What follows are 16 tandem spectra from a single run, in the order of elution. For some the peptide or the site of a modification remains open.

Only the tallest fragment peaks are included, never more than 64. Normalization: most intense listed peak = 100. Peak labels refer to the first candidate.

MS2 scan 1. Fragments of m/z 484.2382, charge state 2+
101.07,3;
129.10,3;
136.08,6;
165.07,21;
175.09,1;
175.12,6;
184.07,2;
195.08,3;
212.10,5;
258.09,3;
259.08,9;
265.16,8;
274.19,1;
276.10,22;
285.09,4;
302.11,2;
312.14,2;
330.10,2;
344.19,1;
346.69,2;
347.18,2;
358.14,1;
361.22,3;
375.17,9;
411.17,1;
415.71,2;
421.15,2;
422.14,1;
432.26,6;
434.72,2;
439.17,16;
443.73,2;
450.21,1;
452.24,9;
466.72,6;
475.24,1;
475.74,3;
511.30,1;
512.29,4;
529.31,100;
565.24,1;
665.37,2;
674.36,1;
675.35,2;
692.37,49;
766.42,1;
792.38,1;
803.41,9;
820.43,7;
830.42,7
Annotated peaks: 175.12 y1; 274.19 y2; 361.22 y3; 432.26 y4; 529.31 y5; 265.16 y5^2+; 692.37 y6; 346.69 y6^2+; 820.43 y7; 276.10 b2; 439.17 b3; 344.19 y3-NH3; 511.30 y5-H2O; 512.29 y5-NH3; 674.36 y6-H2O; 675.35 y6-NH3; 803.41 y7-NH3; 212.10 b2-CH4SO; 258.09 b2-H2O; 259.08 b2-NH3; 375.17 b3-CH4SO; 421.15 b3-H2O; 422.14 b3-NH3; 411.17 a3; 452.24 prec-CH4SO^2+; 101.07 immonium Q; 136.08 immonium Y
Candidate sequences:
#1 M[Oxidation]QYPASVR, 99%
Modified residues: oxidation on M1; Molecular formula: C41H66N12O13S; Explained intensity: 80%; From protein: F420-non-reducing hydrogenase vhu iron-sulfur subunit D (vhuD, Q6LWL3)

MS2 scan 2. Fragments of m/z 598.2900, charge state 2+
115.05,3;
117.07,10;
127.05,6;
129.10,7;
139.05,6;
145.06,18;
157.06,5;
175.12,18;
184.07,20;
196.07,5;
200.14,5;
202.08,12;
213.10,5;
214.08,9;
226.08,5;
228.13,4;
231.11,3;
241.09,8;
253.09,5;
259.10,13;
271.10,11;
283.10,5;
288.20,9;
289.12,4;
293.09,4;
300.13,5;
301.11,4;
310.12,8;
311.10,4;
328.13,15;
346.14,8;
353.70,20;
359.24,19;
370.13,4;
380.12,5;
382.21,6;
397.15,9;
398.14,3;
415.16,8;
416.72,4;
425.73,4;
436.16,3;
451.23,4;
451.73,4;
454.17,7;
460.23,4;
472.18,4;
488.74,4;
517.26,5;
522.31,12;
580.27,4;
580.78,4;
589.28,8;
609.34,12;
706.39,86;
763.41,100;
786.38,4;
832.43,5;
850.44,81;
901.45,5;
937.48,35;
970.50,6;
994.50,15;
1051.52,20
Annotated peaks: 175.12 y1; 288.20 y2; 359.24 y3; 522.31 y4; 609.34 y5; 706.39 y6; 353.70 y6^2+; 763.41 y7; 382.21 y7^2+; 850.44 y8; 425.73 y8^2+; 937.48 y9; 994.50 y10; 1051.52 y11; 145.06 b2; 202.08 b3; 259.10 b4; 346.14 b5; 832.43 y8-H2O; 416.72 y8-H2O^2+; 460.23 y9-H2O^2+; 488.74 y10-H2O^2+; 517.26 y11-H2O^2+; 127.05 b2-H2O; 184.07 b3-H2O; 241.09 b4-H2O; 328.13 b5-H2O; 415.16 b6-H2O; 472.18 b7-H2O; 117.07 a2; 231.11 a4; 589.28 prec-H2O^2+; 115.05 internal-GG; 289.12 internal-SGGS
Candidate sequences:
#1 GSGGSSGPSYAIR, 99%
Modified residues: none; Molecular formula: C49H78N16O19; Explained intensity: 79%; From protein: GTP1/OBG family:ATP/GTP-binding site motif A (P-loop):TGS domain:Small GTP-binding protein domain (MMP1443, Q6LXA9)

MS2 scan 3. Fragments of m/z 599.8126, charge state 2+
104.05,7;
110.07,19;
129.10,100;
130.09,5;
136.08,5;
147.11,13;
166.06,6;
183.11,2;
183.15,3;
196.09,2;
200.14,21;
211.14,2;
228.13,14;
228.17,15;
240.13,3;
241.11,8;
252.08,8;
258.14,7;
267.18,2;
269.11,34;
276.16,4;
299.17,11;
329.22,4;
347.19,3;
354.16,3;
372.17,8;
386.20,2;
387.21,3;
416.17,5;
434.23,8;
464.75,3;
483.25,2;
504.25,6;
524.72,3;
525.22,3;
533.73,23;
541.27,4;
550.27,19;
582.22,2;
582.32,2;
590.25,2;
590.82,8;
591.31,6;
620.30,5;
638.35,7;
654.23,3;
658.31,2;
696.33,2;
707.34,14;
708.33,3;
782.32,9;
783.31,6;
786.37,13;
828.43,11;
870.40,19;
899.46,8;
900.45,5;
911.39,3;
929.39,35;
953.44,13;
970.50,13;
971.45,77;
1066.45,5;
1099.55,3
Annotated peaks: 147.11 y1; 276.16 y2; 347.19 y3; 434.23 y4; 620.30 y5; 707.34 y6; 870.40 y7; 971.45 y8; 1099.55 y9; 550.27 y9^2+; 228.17 b2; 329.22 b3; 129.10 y1-H2O; 130.09 y1-NH3; 258.14 y2-H2O; 953.44 y8-H2O; 541.27 y9-H2O^2+; 211.14 b2-NH3; 136.08 immonium Y
Candidate sequences:
#1 VKTYSWSAEK, 99%
Modified residues: none; Molecular formula: C55H83N13O17; Explained intensity: 48%; From protein: TonB-dependent receptor protein:Formate dehydrogenase, subunit FdhD (MMP1233, Q6LXW3)

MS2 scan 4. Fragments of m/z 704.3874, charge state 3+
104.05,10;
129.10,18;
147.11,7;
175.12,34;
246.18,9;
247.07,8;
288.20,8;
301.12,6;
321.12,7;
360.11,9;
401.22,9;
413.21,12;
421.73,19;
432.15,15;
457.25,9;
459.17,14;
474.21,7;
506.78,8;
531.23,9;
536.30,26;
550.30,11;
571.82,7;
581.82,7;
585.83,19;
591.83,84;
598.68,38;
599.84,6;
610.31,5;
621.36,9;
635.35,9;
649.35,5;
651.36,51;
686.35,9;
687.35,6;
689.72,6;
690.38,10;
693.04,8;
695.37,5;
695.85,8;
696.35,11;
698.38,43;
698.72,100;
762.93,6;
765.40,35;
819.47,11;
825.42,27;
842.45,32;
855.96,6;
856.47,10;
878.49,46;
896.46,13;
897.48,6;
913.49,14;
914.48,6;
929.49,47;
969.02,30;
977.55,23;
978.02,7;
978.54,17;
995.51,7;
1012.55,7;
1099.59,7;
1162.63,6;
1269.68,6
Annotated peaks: 175.12 y1; 401.22 y3; 842.45 y7; 421.73 y7^2+; 913.49 y8; 457.25 y8^2+; 1012.55 y9; 506.78 y9^2+; 591.83 y11^2+; 649.35 y12^2+; 762.93 y14^2+; 819.47 y15^2+; 598.68 y16^3+; 474.21 b4; 929.49 b8; 1099.59 b10; 550.30 b10^2+; 599.84 b11^2+; 635.35 b12^2+; 855.96 b16^2+; 969.02 b18^2+; 825.42 y7-NH3; 413.21 y7-NH3^2+; 896.46 y8-NH3; 698.38 prec-H2O^3+; 698.72 prec-NH3^3+; 104.05 immonium M
Candidate sequences:
#1 MADRLKVDGIVAPSTRPER, 99%
Modified residues: none; Molecular formula: C89H155N29O28S; Explained intensity: 56%; From protein: Orotidine 5'-phosphate decarboxylase (pyrF, Q6LZM2)

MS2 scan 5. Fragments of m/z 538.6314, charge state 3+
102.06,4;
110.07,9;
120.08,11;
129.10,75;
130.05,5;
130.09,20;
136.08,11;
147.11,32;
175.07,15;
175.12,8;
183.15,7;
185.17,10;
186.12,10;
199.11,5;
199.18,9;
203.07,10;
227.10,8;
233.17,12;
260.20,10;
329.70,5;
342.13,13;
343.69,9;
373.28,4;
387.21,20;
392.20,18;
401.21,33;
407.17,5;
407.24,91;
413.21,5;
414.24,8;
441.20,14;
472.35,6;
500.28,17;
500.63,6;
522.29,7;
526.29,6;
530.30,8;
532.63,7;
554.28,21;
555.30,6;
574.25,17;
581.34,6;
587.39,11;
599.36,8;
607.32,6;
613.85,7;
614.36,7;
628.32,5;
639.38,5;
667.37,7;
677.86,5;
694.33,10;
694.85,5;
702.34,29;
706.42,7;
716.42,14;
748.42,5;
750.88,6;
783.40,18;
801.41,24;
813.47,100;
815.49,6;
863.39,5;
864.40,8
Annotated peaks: 147.11 y1; 260.20 y2; 373.28 y3; 472.35 y4; 716.42 y6; 813.47 y7; 407.24 y7^2+; 706.42 y13^2+; 203.07 b2; 574.25 b6; 702.34 b7; 801.41 b8; 401.21 b8^2+; 129.10 y1-H2O; 130.09 y1-NH3; 783.40 b8-H2O; 392.20 b8-H2O^2+; 175.07 a2; 532.63 prec-H2O^3+; 186.12 internal-GK; 199.11 internal-PE-CO; 227.10 internal-PE; 342.13 internal-PED; 414.24 internal-GEKV; 441.20 internal-VPED; 554.28 internal-PEDVL; 667.37 internal-PEDVLL; 102.06 immonium E
Candidate sequences:
#1 DSGKGEKVPEDVLLK, 99%
Modified residues: none; Molecular formula: C70H120N18O25; Explained intensity: 69%; From protein: Ribosome maturation protein SDO1 (MMP0250, Q6M0M0)

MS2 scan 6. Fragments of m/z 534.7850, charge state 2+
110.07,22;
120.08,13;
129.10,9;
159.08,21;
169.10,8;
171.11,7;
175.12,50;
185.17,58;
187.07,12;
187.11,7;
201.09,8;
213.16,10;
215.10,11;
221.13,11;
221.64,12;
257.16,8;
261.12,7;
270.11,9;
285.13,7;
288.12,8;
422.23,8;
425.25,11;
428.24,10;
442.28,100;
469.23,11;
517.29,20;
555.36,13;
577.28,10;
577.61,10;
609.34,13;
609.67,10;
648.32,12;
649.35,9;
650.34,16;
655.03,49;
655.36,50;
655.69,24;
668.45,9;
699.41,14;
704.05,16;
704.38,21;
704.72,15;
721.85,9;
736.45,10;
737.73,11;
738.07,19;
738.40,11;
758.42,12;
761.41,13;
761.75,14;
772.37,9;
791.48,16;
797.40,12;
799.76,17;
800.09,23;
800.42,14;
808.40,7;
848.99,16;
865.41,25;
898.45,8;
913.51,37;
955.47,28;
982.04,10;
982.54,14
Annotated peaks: 422.23 y4; 650.34 y6; 797.40 y7; 898.45 y8; 955.47 y9; 171.11 b2; 129.10 y1-H2O; 469.23 y9-H2O^2+; 120.08 immonium F
Candidate sequences:
#1 IGTFDISTSK, 90%
Modified residues: none; Molecular formula: C47H77N11O17; Explained intensity: 10%; From protein: Probable tRNA sulfurtransferase (thiI, Q6LXJ6)

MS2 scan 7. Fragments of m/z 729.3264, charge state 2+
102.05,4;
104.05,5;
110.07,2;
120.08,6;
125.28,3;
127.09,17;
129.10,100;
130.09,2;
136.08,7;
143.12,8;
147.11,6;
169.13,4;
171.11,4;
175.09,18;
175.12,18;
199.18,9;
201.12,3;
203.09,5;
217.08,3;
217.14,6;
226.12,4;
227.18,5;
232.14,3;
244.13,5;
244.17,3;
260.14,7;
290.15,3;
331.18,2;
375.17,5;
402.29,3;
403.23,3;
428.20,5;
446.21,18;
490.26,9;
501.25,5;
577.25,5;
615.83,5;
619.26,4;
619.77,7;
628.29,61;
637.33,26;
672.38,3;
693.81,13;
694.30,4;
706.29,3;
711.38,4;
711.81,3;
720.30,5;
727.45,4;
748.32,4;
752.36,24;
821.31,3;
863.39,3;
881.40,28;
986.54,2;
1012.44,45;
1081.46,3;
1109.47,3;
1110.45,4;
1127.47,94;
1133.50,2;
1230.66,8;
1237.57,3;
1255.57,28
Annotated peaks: 175.12 y1; 290.15 y2; 403.23 y3; 490.26 y4; 637.33 y5; 752.36 y6; 881.40 y7; 1012.44 y8; 1127.47 y9; 1255.57 y10; 628.29 y10^2+; 693.81 y11^2+; 203.09 b2; 331.18 b3; 446.21 b4; 577.25 b5; 706.29 b6; 821.31 b7; 863.39 y7-H2O; 1109.47 y9-H2O; 1110.45 y9-NH3; 619.77 y10-NH3^2+; 428.20 b4-H2O; 175.09 a2; 201.12 internal-SL; 244.13 internal-KD; 260.14 internal-MK; 375.17 internal-MKD; 102.05 immonium E; 104.05 immonium M; 120.08 immonium F
Candidate sequences:
#1 AMKDMEDFSLDR, 99%
Modified residues: none; Molecular formula: C60H96N16O22S2; Explained intensity: 65%; From protein: Chromosome partition protein Smc (smc1, Q6LXF4)

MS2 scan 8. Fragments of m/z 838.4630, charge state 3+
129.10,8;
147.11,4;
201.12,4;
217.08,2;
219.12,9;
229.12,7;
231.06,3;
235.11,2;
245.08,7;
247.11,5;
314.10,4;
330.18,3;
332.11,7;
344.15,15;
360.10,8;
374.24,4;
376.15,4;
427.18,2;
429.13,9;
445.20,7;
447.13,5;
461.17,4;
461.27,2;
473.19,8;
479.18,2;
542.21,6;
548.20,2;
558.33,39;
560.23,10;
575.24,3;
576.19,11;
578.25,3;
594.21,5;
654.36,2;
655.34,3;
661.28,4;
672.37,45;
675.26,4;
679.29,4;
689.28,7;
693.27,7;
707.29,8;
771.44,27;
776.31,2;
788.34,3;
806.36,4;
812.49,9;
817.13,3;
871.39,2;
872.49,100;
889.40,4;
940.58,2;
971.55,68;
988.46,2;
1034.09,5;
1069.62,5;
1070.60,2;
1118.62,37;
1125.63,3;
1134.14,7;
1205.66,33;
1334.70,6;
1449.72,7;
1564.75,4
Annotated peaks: 147.11 y1; 812.49 y8; 940.58 y9; 1034.09 y20^2+; 1069.62 y21^2+; 1134.14 y22^2+; 247.11 b2; 376.15 b3; 129.10 y1-H2O; 1125.63 y22-NH3^2+; 219.12 a2; 817.13 prec-CH4SO^3+
Candidate sequences:
#1 M[Oxidation]VEAGALETKEIDAVKPGLGLVEK, 90%
Modified residues: oxidation on M1; Molecular formula: C110H189N27O37S; Explained intensity: 10%; From protein: Coenzyme F420 hydrogenase subunit beta (fruB, Q6LXG6)
Probably co-isolated: IDDESFVTVNPSGGLK, 2+, precursor 839.42. Ions: 229.12 b2; 344.15 b3; 374.24 y4; 461.27 y5; 473.19 b4; 558.33 y6; 672.37 y7; 707.29 b6; 771.44 y8; 806.36 b7; 872.49 y9; 971.55 y10; 1118.62 y11; 1205.66 y12; 1334.70 y13; 1449.72 y14; 1564.75 y15

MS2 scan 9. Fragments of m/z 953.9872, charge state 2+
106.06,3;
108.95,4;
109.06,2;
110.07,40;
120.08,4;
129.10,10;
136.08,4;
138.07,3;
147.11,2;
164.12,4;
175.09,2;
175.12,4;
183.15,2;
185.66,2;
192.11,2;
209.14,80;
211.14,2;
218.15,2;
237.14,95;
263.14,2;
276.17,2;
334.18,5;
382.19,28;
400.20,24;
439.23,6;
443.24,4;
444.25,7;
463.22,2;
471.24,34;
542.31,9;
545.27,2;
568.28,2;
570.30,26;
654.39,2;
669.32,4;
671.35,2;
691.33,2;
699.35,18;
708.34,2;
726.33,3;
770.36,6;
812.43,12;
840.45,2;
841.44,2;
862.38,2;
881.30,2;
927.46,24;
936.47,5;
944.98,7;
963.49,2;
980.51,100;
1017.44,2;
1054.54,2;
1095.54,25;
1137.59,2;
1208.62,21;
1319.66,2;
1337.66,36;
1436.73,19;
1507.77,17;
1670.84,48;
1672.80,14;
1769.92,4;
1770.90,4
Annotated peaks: 175.12 y1; 276.17 y2; 439.23 y3; 568.28 y4; 669.32 y5; 770.36 y6; 980.51 y8; 1095.54 y9; 1208.62 y10; 1337.66 y11; 1436.73 y12; 1507.77 y13; 1670.84 y14; 1769.92 y15; 237.14 b2; 400.20 b3; 471.24 b4; 570.30 b5; 699.35 b6; 812.43 b7; 927.46 b8; 1137.59 b10; 963.49 y8-NH3; 1319.66 y11-H2O; 382.19 b3-H2O; 209.14 a2; 443.24 a4; 542.31 a5; 671.35 a6; 944.98 prec-H2O^2+; 183.15 internal-PI-CO; 211.14 internal-PI; 263.14 internal-VY; 334.18 internal-VYA; 463.22 internal-YAVE; 110.07 immonium H; 136.08 immonium Y
Candidate sequences:
#1 HVYAVELDPITTEYTR, 99%
Modified residues: none; Molecular formula: C86H131N21O28; Explained intensity: 89%; From protein: Putative RNA methylase (MMP1601, Q6LWV3)

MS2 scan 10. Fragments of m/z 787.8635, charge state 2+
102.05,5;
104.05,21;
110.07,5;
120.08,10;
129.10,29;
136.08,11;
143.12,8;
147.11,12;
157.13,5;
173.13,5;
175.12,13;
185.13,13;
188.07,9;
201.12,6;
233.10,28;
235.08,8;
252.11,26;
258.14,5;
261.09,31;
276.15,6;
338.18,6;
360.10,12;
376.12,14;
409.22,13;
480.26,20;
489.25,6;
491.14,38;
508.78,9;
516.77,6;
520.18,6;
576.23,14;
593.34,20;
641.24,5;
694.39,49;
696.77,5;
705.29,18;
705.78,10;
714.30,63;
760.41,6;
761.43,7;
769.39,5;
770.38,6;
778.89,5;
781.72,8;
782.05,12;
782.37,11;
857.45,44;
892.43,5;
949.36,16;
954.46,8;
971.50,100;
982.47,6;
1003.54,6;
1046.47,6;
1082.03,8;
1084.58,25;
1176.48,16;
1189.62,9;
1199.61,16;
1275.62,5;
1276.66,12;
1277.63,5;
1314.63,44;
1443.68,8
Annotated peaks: 175.12 y1; 338.18 y2; 409.22 y3; 480.26 y4; 593.34 y5; 694.39 y6; 857.45 y7; 971.50 y8; 1084.58 y9; 1199.61 y10; 1314.63 y11; 1443.68 y12; 261.09 b2; 376.12 b3; 491.14 b4; 954.46 y8-NH3; 233.10 a2; 157.13 internal-LA-CO; 185.13 internal-LA; 360.10 internal-EDD; 102.05 immonium E; 104.05 immonium M; 136.08 immonium Y
Candidate sequences:
#1 MEDDINYTLAAYR, 99%
Modified residues: none; Molecular formula: C68H103N17O24S; Explained intensity: 56%; From protein: YcaO domain-containing protein (MMP1056, Q6LYD5)

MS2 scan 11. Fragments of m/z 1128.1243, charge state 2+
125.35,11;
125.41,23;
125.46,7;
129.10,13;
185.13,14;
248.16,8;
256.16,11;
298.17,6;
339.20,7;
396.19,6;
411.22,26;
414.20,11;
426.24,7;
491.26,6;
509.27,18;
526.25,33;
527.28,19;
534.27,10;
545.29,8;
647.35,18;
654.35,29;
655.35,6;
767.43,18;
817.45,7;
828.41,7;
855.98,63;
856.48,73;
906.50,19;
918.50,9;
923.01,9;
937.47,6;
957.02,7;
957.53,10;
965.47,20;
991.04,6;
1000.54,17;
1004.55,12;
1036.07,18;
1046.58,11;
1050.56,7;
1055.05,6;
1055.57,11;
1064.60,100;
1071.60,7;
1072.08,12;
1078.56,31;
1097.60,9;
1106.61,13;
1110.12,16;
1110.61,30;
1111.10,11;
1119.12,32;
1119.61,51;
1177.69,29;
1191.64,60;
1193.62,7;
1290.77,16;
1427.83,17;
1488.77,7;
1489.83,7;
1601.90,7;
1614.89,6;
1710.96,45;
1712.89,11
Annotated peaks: 248.16 y2; 411.22 y3; 526.25 y4; 654.35 y5; 767.43 y6; 1064.60 y9; 1177.69 y10; 1290.77 y11; 1427.83 y12; 1710.96 y15; 855.98 y15^2+; 906.50 y16^2+; 957.02 y17^2+; 1000.54 y18^2+; 1036.07 y19^2+; 185.13 b2; 256.16 b3; 545.29 b6; 828.41 b9; 965.47 b10; 1078.56 b11; 1191.64 b12; 1601.90 b16; 923.01 b18^2+; 1004.55 b19^2+; 129.10 y1-H2O; 426.24 b5-H2O; 527.28 b6-H2O; 1050.56 a11; 1119.12 prec-H2O^2+; 1119.61 prec-NH3^2+; 298.17 internal-LPS; 534.27 internal-PGEHL; 647.35 internal-PGEHLL; 856.48 y15^2+ iso1
Candidate sequences:
#1 IAASTTPGEHLLPSIIKDYTK, 99%
Modified residues: none; Molecular formula: C102H167N25O32; Explained intensity: 74%; From protein: Transcriptional regulator, LysR Family Member (MMP1712, Q6LWJ7)

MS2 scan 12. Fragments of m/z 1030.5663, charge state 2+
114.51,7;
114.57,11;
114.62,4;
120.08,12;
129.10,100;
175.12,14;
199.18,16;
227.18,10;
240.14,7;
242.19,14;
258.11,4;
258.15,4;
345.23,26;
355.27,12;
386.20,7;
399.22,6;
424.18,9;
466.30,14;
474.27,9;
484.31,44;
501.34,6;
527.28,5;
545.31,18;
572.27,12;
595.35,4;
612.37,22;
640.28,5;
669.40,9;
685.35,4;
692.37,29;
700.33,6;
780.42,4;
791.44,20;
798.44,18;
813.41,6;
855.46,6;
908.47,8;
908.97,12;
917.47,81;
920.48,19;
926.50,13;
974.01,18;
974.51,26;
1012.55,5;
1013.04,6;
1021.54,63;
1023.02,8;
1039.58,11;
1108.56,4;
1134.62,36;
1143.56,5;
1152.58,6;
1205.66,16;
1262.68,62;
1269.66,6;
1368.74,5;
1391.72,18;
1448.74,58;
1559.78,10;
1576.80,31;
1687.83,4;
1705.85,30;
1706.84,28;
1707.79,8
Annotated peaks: 175.12 y1; 345.23 y3; 474.27 y4; 545.31 y5; 692.37 y6; 791.44 y7; 920.48 y8; 1021.54 y9; 1134.62 y10; 1205.66 y11; 1262.68 y12; 1391.72 y13; 1448.74 y14; 1576.80 y15; 1705.85 y16; 917.47 y17^2+; 974.01 y18^2+; 227.18 b2; 355.27 b3; 484.31 b4; 612.37 b5; 669.40 b6; 798.44 b7; 855.46 b8; 926.50 b9; 1039.58 b10; 1269.66 b12; 1368.74 b13; 1559.78 y15-NH3; 1687.83 y16-H2O; 908.97 y17-NH3^2+; 466.30 b4-H2O; 780.42 b7-H2O; 199.18 a2; 240.14 internal-KE-H2O; 242.19 internal-LK; 258.11 internal-EQ; 258.15 internal-KE; 386.20 internal-KEQ; 120.08 immonium F; 974.51 y18^2+ iso1
Candidate sequences:
#1 ILKEQGEGALTEVFAEGIR, 90%
Modified residues: none; Molecular formula: C91H150N24O30; Explained intensity: 76%; From protein: Phosphoenolpyruvate synthase (ppsA, Q6LY97)

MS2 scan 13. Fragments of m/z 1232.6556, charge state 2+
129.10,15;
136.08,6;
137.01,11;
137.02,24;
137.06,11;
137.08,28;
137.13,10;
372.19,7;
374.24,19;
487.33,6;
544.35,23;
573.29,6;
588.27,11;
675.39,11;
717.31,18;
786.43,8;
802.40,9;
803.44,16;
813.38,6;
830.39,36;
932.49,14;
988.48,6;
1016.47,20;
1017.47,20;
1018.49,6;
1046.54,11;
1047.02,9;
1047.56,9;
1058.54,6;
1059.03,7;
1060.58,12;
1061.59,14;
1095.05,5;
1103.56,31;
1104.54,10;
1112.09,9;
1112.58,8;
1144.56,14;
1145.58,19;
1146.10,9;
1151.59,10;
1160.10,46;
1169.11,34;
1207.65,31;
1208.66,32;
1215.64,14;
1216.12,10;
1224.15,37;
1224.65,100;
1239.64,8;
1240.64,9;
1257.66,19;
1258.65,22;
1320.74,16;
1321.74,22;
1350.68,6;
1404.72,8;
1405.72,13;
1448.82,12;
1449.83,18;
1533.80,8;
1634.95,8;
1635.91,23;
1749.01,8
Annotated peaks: 374.24 y3; 487.33 y4; 544.35 y5; 675.39 y6; 803.44 y7; 932.49 y8; 1060.58 y9; 1207.65 y10; 1320.74 y11; 1448.82 y12; 372.19 b3; 588.27 b5; 717.31 b6; 830.39 b7; 1016.47 b8; 1144.56 b9; 1257.66 b10; 1404.72 b11; 129.10 y1-H2O; 786.43 y7-NH3; 1160.10 y19-NH3^2+; 1239.64 b10-H2O; 802.40 a7; 988.48 a8; 1224.15 prec-NH3^2+; 1017.47 b8 iso1; 1061.59 y9 iso1; 1208.66 y10 iso1; 1224.65 prec-NH3^2+ iso1; 1240.64 b10-H2O iso1; 1258.65 b10 iso1; 1321.74 y11 iso1; 1405.72 b11 iso1; 1449.83 y12 iso1
Candidate sequences:
#1 KNESEEIWKIFKEQMGLNLK, 99%
Modified residues: none; Molecular formula: C111H178N28O33S; Explained intensity: 65%; From protein: GMP synthase [glutamine-hydrolyzing] subunit B (guaAB, Q6LYU3)

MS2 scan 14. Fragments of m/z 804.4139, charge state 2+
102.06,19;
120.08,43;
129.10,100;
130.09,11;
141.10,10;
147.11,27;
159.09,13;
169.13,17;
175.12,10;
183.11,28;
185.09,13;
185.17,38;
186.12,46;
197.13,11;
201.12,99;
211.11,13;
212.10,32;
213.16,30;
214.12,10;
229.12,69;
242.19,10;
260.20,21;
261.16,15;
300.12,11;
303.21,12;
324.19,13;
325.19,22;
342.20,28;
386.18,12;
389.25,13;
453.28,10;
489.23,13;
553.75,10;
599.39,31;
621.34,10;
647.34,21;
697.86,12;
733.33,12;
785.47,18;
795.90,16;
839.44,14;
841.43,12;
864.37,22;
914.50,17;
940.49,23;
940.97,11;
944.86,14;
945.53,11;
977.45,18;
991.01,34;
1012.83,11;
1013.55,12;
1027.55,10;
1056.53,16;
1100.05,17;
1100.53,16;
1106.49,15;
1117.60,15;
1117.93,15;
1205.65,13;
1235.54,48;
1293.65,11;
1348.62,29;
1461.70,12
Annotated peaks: 147.11 y1; 260.20 y2; 386.18 b3; 733.33 b6; 864.37 b7; 977.45 b8; 489.23 b8^2+; 1106.49 b9; 553.75 b9^2+; 1235.54 b10; 1348.62 b11; 1461.70 b12; 129.10 y1-H2O; 130.09 y1-NH3; 242.19 y2-H2O; 795.90 prec-NH3^2+; 102.06 immonium E; 120.08 immonium F
Candidate sequences:
#1 RNDAFEMLEEIIK, 99%
Modified residues: none; Molecular formula: C70H114N18O23S; Explained intensity: 32%; From protein: TfuA-like core domain-containing protein (MMP1103, Q6LY88)

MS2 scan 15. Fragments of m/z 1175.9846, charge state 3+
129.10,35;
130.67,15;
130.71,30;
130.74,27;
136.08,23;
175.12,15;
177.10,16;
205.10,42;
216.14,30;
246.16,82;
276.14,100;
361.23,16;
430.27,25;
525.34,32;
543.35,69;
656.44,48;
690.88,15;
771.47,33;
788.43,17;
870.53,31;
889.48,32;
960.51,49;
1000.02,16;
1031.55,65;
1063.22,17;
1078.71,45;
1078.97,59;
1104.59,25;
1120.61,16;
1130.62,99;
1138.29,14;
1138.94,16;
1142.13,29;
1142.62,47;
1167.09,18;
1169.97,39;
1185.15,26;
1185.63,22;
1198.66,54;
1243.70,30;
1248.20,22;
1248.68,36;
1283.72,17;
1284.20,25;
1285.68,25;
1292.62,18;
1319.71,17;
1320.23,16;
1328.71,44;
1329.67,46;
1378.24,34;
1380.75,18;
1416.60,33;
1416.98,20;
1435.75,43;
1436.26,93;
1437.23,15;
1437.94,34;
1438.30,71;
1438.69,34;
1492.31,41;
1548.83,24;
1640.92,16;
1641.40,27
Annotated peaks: 175.12 y1; 246.16 y2; 788.43 y8; 889.48 y9; 960.51 y10; 1031.55 y11; 1130.62 y12; 1243.70 y13; 1380.75 y14; 690.88 y14^2+; 1000.02 y19^2+; 1120.61 y21^2+; 1328.71 y25^2+; 1378.24 y26^2+; 1435.75 y27^2+; 1492.31 y28^2+; 1548.83 y29^2+; 1138.29 y32^3+; 430.27 b4; 543.35 b5; 656.44 b6; 771.47 b7; 870.53 b8; 1142.13 b20^2+; 1198.66 b21^2+; 1248.20 b22^2+; 1283.72 b23^2+; 1319.71 y25-H2O^2+; 525.34 b5-H2O; 1169.97 prec-H2O^3+; 216.14 internal-SK; 276.14 internal-FQ; 1142.62 b20^2+ iso1; 1436.26 y27^2+ iso1
Candidate sequences:
#1 ITSKLIDVSSIEKIFQIDDHIVAATSGLVADAR, 99%
Modified residues: none; Molecular formula: C156H261N41O51; Explained intensity: 61%; From protein: Proteasome subunit alpha (psmA, Q6M0L9)

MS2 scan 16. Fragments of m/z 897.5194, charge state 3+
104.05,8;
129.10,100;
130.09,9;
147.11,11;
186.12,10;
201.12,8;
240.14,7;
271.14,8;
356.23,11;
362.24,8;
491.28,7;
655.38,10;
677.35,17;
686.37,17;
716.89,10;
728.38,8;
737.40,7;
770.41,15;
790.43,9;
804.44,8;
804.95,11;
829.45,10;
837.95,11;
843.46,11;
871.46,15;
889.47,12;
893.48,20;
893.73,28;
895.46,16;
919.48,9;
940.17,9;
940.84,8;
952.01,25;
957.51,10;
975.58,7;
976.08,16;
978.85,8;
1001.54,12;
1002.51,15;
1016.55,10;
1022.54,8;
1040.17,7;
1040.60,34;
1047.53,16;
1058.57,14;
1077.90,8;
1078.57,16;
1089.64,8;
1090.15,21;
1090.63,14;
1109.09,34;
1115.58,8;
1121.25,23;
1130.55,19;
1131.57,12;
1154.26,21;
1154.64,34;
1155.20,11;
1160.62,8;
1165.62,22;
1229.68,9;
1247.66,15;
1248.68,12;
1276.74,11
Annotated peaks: 147.11 y1; 975.58 y18^2+; 1089.64 y20^2+; 271.14 b4; 130.09 y1-NH3; 129.10 a2; 186.12 a3; 104.05 immonium M; 976.08 y18^2+ iso1
Candidate sequences:
#1 GVGGIEVEGVAMSVIAVLNHIEKLKK, 60%
#2 another sequence or form, 40%

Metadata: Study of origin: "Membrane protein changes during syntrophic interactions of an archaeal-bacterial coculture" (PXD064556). Species in the dataset: Nitratidesulfovibrio vulgaris str. Hildenborough and Methanococcus maripaludis S2. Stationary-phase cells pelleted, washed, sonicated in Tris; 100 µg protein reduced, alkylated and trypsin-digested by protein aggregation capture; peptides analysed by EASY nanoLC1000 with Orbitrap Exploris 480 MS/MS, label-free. Recorded for this sample: treatment: monoculture; material: whole cells; medium: CCMA medium, anaerobic, 37 °C; time: stationary phase. The protease used was trypsin. Measured on Orbitrap Exploris 480 (HCD).